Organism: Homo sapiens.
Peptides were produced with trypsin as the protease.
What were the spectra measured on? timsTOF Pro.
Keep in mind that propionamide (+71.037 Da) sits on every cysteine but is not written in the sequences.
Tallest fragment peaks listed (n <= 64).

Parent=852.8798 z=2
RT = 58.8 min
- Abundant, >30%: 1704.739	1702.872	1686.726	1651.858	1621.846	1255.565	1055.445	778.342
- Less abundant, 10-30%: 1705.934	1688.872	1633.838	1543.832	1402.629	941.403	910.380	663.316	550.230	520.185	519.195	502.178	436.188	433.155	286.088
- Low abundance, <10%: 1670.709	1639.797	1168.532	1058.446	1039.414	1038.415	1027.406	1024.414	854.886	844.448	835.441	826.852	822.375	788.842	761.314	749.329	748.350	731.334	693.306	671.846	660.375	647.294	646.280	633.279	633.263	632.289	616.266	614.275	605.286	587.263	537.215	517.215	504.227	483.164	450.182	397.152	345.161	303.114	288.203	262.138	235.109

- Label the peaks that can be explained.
  internal FS (235.109), y2 (262.138), b2-NH3 (286.088), b2 (303.114), b3-NH3 (433.155), y3 (436.188), b3 (450.182), b4-H2O (519.195), b4-NH3 (520.185), b4 (537.215), y4 (550.230), b5-H2O (632.289), b5-NH3 (633.263), y5-NH3 (646.280), y5 (663.316), y11-NH3++ (693.306), y6-NH3 (761.314), y6 (778.342), y12++ (788.842), b7-NH3 (910.380), y7 (941.403), b8-H2O (1024.414), y8-NH3 (1038.415), y8 (1055.445), y9 (1168.532), y10 (1255.565), y11 (1402.629), p (1704.739)

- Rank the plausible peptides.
  QCFSLNYDLNCDK (confidence 99%)

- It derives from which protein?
  Mitofusin-2 (MFN2, O95140), residues 520 to 532.

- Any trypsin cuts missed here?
  Zero.

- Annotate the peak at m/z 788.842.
  The m/z 788.842 peak is y12++, meaning the last 12 residues (CFSLNYDLNCDK), charge 2+.

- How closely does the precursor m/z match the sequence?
  The mass error is +9.8 ppm, as the calculated m/z is 852.8714.